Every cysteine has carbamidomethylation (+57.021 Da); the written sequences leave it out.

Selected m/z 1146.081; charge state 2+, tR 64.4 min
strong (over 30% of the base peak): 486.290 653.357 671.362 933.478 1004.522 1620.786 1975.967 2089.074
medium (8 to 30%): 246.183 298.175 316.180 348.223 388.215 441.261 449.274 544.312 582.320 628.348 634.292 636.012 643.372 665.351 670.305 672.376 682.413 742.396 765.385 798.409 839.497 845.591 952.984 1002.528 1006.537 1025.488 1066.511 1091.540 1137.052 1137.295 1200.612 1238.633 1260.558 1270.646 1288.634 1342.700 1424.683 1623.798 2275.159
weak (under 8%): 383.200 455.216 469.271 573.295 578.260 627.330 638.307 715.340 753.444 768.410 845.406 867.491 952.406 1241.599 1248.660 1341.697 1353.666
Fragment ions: 246.183 is y2 | 298.175 is b3-H2O | 316.180 is b3 | 486.290 is b5 | 643.372 is a7 | 653.357 is b7-H2O | 671.362 is b7 | 765.385 is y7 | 768.410 is b8 | 839.497 is a9 | 867.491 is b9 | 933.478 is y9 | 952.984 is y19++ | 1004.522 is y10 | 1091.540 is y11 | 1200.612 is b12 | 1238.633 is y12 | 1270.646 is b13-NH3 | 1353.666 is y13 | 1424.683 is y14 | 1620.786 is y16 | 1975.967 is y20 | 2089.074 is y21
Sequence: TTIAVGQPVADFSAPATSETTVK
Estimated confidence: 99%
Not ruled out: nothing close
Modified residues: none
Backbone bonds with an ion: 14 of 22
Measured neutral mass: 2290.147 Da

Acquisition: Proteins were cut into peptides with trypsin. Note that the instrument was timsTOF Pro.